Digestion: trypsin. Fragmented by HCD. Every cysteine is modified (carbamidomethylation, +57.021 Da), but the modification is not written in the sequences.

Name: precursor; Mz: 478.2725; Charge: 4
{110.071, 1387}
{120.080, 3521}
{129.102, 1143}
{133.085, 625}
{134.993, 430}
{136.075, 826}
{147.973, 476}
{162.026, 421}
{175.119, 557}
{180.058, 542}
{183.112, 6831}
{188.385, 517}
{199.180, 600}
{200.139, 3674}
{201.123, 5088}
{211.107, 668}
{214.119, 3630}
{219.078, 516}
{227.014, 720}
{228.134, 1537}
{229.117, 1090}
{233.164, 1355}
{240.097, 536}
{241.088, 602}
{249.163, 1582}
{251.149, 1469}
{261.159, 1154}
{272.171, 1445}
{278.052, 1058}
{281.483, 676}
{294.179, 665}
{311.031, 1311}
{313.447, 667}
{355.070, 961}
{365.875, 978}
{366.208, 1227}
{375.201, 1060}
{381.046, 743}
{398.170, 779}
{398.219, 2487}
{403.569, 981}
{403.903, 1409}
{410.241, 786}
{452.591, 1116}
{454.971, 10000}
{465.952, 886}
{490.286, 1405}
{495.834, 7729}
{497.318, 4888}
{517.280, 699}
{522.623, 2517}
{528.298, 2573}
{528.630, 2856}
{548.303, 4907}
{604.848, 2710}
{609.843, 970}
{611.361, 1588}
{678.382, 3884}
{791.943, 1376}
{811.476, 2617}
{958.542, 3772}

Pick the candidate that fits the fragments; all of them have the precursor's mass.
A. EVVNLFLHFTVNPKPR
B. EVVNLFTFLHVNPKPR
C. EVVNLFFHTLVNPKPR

Candidate A. Looking at matched b and y ions, we get 17 for A, 13 for B and 13 for C.

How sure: 99%
Assignments: 110.071 imm H, 120.080 imm F, 175.119 y(1)+, 200.139 internal-NL-CO, 201.123 a(2)+, 211.107 b(2)-H2O+, 214.119 internal-VN, 228.134 internal-NL, 229.117 b(2)+, 233.164 internal-LF-CO, 249.163 y(4)++, 251.149 internal-LH, 261.159 internal-LF, 272.171 y(2)+, 365.875 y(9)+++, 366.208 y(9)+++ iso1, 375.201 internal-NLF, 398.219 internal-FLH, 403.569 y(10)+++, 403.903 y(10)+++ iso1, 452.591 y(11)+++, 490.286 y(12)+++, 497.318 y(4)+, 528.298 y(13)+++, 528.630 y(13)+++ iso1, 548.303 y(9)++, 604.848 y(10)++, 611.361 y(5)+, 678.382 y(11)++, 791.943 y(13)++, 811.476 y(7)+, 958.542 y(8)+